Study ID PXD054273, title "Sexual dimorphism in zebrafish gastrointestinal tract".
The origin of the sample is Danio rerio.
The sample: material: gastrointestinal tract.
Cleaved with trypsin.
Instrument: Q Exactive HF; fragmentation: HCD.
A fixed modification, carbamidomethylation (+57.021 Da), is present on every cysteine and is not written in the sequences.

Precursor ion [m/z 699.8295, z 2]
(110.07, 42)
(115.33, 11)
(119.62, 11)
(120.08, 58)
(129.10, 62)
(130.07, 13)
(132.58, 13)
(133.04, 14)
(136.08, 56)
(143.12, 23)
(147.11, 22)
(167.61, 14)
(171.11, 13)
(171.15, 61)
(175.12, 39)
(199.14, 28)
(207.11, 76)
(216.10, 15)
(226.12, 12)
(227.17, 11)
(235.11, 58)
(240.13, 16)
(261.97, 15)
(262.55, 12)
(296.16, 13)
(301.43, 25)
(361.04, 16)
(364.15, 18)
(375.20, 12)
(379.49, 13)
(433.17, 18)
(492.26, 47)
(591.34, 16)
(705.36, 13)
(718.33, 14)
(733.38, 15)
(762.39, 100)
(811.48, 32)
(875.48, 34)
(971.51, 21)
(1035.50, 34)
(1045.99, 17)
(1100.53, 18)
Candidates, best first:
- SFECIGNVGIM(ox)R | 99%
Mods: oxidation on M11; Chemical formula: C58H95N17O19S2; Theoretical neutral mass: 1397.6432 Da; Matched intensity: 48%; Backbone bonds with an ion: 6 of 11; From protein: S-(hydroxymethyl)glutathione dehydrogenase (adh5, Q6NXA6); Protein positions: 267-278; Observed mass: 1397.644 Da; Order taken from the database: S1-F2, G6-V8, G9-M11
Fragment annotation: 175.12 (y1+), 492.26 (y4+), 762.39 (y7+), 875.48 (y8+), 1035.50 (y9+), 235.11 (b2+), 364.15 (b3+), 811.48 (y8-CH4SO+), 971.51 (y9-CH4SO+), 207.11 (a2+), 143.12 (internal IG-CO), 171.11 (internal IG), 120.08 (imm F), 133.04 (imm C(cam))